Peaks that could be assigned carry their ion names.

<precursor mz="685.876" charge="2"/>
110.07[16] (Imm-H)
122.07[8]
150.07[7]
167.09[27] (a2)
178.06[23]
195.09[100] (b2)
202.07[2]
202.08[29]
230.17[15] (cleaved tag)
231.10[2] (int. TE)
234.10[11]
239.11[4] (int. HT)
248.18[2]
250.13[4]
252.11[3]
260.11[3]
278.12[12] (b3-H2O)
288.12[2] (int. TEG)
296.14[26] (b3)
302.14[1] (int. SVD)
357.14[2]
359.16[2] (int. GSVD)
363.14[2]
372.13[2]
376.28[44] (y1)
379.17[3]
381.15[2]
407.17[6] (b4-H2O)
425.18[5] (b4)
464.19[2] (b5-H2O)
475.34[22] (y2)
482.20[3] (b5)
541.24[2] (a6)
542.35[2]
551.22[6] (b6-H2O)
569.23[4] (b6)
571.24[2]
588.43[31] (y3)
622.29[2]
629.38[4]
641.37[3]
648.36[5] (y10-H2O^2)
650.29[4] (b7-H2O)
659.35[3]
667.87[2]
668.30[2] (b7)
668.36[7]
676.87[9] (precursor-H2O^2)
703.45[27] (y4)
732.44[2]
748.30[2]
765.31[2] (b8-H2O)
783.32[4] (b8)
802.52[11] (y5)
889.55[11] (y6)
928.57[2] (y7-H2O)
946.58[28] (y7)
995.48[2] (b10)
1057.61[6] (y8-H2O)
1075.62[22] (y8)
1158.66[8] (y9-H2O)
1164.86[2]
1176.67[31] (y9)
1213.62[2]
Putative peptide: GHTEGSVDLVK[TMT6plex] (prob. 0.99)
PTMs: a TMT 6/10/11-plex tag on K11
Elemental formula: C56[13C]4H100N15[15N]O20
Bonds covered: 9 of 10
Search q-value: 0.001
Stretches of unproven order: G1-H2

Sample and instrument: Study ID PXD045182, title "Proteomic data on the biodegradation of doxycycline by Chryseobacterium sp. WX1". The sample was sourced from Chryseobacterium sp. P567. Sample details: strain: WX1; material: cells; time: 24 h; medium: doxycycline degradation medium. Enzymatic digestion was performed using trypsin. Peptides were fragmented with HCD and the spectra were recorded on Orbitrap Exploris 480.